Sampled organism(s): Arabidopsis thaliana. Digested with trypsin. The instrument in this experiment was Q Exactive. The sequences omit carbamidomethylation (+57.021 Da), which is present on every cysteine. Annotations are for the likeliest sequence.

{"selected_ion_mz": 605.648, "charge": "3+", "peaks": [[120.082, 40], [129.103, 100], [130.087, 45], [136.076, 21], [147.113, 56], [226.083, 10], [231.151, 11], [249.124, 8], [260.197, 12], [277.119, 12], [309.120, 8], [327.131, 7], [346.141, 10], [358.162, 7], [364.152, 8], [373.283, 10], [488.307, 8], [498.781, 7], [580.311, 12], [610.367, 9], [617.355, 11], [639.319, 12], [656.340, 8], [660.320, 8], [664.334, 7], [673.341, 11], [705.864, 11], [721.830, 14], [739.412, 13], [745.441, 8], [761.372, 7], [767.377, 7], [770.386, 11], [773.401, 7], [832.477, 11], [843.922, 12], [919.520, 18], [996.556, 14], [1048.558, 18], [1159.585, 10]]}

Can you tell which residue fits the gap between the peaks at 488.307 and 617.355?
gap=129.048; residue=glutamate (E); residue mass=129.043

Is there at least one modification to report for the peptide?
None.

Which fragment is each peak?
- y(1), 147.113
- y(2), 260.197
- y(3), 373.283
- y(4), 488.307
- y(5), 617.355
- y(6), 745.441
- y(7), 832.477
- y(8), 919.520
- y(9), 1048.558
- y(12)²⁺, 705.864
- y(13)²⁺, 770.386
- y(14)²⁺, 843.922
- b(5), 639.319
- b(6), 767.377
- b(12)²⁺, 721.830
- y(1)-H2O, 129.103
- y(1)-NH3, 130.087
- y(10)-NH3, 1159.585
- y(13)-H2O²⁺, 761.372
- int(FE-CO), 249.124
- int(FE), 277.119
- int(FES-H2O), 346.141
- int(EDL), 358.162
- int(FES), 364.152
- imm(F), 120.082

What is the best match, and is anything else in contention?
1) KFESFQESSKEDLIK (99%)

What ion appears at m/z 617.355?
The peak at m/z 617.355 comes from y(5), that is, the last 5 residues (EDLIK), charge 1+.

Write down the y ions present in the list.
y1, y2, y3, y4, y5, y6, y7, y8, y9, y12, y13 and y14.